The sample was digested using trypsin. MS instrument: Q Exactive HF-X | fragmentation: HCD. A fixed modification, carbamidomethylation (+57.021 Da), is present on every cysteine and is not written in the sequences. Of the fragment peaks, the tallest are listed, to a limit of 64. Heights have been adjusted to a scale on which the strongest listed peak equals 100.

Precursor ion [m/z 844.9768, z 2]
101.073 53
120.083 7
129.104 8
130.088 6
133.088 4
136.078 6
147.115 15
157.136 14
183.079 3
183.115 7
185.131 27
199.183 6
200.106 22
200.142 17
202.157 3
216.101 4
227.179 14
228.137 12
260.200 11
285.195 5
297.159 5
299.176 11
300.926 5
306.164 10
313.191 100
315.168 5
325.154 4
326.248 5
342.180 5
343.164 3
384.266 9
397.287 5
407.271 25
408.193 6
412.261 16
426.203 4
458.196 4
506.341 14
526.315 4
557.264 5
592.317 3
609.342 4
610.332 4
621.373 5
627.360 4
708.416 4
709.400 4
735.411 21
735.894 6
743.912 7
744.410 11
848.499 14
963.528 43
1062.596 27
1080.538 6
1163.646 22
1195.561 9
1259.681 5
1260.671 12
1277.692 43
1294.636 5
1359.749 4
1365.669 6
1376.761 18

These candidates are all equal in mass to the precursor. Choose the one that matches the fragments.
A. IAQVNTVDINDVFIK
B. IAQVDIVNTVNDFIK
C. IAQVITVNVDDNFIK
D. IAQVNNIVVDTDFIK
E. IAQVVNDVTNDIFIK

Pick A, IAQVNTVDINDVFIK. The matched b and y ions number 15 for A, 9 for B, 8 for C, 9 for D and 8 for E.

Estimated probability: 0.99
Fragment matches: 101.073 is imm. Q | 120.083 is imm. F | 129.104 is y1-18 | 130.088 is y1-17 | 147.115 is y1 | 157.136 is a2 | 185.131 is b2 | 200.106 is AQ internal | 200.142 is QV-28 internal | 216.101 is NT internal | 228.137 is QV internal | 260.200 is y2 | 285.195 is a3 | 297.159 is VNT-18 internal | 299.176 is AQV internal | 313.191 is b3 | 315.168 is VNT internal | 342.180 is QVN internal | 343.164 is DIN internal | 384.266 is a4 | 407.271 is y3 | 412.261 is b4 | 458.196 is DIND internal | 506.341 is y4 | 609.342 is b6-18 | 610.332 is b6-17 | 621.373 is y5 | 627.360 is b6 | 708.416 is b7-18 | 709.400 is b7-17 | 735.411 is y6 | 743.912 is y13-18^2 | 744.410 is y13-18^2 isotope | 848.499 is y7 | 963.528 is y8 | 1062.596 is y9 | 1163.646 is y10 | 1259.681 is y11-18 | 1260.671 is y11-17 | 1277.692 is y11 | 1376.761 is y12